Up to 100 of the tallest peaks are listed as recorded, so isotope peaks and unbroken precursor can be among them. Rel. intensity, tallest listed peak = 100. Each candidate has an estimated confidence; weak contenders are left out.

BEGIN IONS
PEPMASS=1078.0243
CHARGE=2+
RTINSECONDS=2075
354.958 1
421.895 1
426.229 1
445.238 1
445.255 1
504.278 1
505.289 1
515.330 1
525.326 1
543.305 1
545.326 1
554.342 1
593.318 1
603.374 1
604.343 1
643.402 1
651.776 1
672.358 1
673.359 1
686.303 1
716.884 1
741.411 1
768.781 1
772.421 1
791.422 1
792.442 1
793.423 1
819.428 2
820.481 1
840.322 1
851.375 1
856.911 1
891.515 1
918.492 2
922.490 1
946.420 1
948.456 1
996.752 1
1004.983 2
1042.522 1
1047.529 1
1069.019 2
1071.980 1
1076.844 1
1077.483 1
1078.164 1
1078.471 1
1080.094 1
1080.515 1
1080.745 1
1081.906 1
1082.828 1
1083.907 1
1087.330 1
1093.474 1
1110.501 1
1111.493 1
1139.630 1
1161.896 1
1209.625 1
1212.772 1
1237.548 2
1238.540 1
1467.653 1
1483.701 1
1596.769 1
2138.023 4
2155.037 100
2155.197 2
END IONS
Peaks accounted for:
  946.42 y8
  1237.55 y11
  1483.70 y13
  543.31 b5
  672.36 b6
  819.43 b7
  918.49 b8
  1209.63 b11
  1004.98 b18²⁺
  426.23 b4-H2O
  1069.02 p-H2O²⁺
  2155.04 p
  673.36 b6 iso1
Candidate peptides:
  DLSKVEFVGAYPSYDEAHK | fairly confident, 90%
Modifications: none | Explained intensity: 75% | Source protein: Inositol monophosphatase (CCNA_00309, A0A0H3C6H7) | Protein's organism: Caulobacter vibrioides | Measured neutral mass: 2154.034 Da | Order not shown by the fragments: D1-V5, G9-Y11, P12-H18

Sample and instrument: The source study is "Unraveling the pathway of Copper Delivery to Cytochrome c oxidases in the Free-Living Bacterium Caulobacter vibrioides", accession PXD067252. The sample was obtained from Caulobacter vibrioides NA1000. Conditions of this sample: strain: NA1000; material: whole cells. Proteins were subjected to digestion with trypsin. Which instrument? timsTOF Pro.